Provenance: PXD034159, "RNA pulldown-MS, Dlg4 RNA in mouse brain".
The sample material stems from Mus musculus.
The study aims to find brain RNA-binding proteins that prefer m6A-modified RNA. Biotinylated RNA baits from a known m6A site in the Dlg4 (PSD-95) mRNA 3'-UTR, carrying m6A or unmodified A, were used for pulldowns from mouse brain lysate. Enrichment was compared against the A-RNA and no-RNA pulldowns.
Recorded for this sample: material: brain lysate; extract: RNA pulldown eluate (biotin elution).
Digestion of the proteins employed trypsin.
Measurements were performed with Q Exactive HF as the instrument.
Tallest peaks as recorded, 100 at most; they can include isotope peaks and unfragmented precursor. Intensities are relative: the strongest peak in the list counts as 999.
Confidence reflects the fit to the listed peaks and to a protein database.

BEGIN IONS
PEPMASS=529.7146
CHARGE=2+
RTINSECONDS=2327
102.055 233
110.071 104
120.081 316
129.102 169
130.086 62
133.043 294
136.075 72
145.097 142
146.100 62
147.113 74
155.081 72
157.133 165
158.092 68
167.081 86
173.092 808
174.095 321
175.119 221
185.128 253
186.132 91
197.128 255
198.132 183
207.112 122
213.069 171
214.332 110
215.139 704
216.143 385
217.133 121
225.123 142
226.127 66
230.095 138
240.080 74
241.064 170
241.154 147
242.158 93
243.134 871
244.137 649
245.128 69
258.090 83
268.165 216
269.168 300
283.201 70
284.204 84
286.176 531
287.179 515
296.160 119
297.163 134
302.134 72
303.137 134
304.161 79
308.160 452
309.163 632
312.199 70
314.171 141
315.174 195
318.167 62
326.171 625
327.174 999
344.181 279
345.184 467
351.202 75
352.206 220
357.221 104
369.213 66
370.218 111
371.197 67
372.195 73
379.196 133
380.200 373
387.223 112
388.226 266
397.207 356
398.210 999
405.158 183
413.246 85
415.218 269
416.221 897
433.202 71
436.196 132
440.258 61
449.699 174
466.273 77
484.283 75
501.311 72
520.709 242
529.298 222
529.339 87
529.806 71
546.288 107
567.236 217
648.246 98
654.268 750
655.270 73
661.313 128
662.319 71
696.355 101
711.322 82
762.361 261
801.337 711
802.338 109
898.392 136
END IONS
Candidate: C[Carbamidomethyl]PFSMTC[Carbamidomethyl]R
Conf.: near certain
Modified residues: carbamidomethylation on C1 and carbamidomethylation on C7; Molecular formula: C42H67N13O13S3; Mass error: +0.3 ppm; Share of listed intensity explained: 17%; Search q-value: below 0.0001; Source protein: tRNA-dihydrouridine(47) synthase [NAD(P)(+)]-like (Dus3l, Q91XI1); Location: 160-167; Taxon: Mus musculus; Observed mass: 1057.415 Da; Residues the ladder does not order: T6-C7
Fragment annotation: imm. F at 120.081, a1 at 133.043, y1-NH3 at 158.092, y1 at 175.119, a2 at 230.095, b2-H2O at 240.080, b2 at 258.090, b3 at 405.158, y3 at 436.196, y7²⁺ at 449.699, precursor-H2O²⁺ at 520.709, y4 at 567.236, y5 at 654.268, y5+i at 655.270, y6 at 801.337, y6+i at 802.338, y7 at 898.392
Probably mixed in: NKHEAMITDLEER, 3+, precursor 529.26. Ions: y2 at 304.161, y3 at 433.202, y4 at 546.288, y5 at 661.313, b6 at 711.322, y6 at 762.361